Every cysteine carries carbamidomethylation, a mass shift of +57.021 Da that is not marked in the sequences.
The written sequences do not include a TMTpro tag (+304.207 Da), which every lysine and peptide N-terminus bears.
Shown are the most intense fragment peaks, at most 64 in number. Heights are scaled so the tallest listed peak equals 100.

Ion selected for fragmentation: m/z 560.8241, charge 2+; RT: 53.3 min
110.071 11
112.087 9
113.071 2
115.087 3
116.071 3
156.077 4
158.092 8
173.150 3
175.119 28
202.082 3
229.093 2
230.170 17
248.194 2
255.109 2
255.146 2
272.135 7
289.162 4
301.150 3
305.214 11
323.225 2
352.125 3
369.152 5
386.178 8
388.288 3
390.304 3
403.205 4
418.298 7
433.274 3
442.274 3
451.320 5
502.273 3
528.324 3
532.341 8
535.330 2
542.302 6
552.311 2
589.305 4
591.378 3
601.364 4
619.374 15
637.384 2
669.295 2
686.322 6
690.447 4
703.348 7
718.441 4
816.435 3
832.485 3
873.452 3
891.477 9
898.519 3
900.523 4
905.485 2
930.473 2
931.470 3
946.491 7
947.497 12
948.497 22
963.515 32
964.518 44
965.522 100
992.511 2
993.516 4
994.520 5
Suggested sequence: LNSVNNR - 99%
PTMs: only the fixed ones
Chemical formula: C40[13C]7H82N14[15N]2O15
Error: +1.4 ppm
Matched intensity: 31%
Bond coverage: 6 of 6
Protein match: Integrator complex subunit 13 (INTS13, Q9NVM9)
Order not shown by the fragments: none
Ion assignments: 112.087: imm R-NH3, 158.092: y1-NH3, 175.119: y1, 272.135: y2-NH3, 289.162: y2, 301.150: int. NSV, 305.214: whole tag, 386.178: y3-NH3, 390.304: a1, 403.205: y3, 418.298: b1, 502.273: y4, 532.341: b2, 552.311: precursor-NH3²⁺, 589.305: y5, 591.378: a3, 601.364: b3-H2O, 619.374: b3, 686.322: y6-NH3, 690.447: a4, 703.348: y6, 718.441: b4, 832.485: b5

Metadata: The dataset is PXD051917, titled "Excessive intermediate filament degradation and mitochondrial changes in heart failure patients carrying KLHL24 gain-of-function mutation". The sample originates from Homo sapiens. Proteins were cut into peptides with trypsin. Fragmentation was carried out by HCD, with Orbitrap Exploris 480 as the instrument.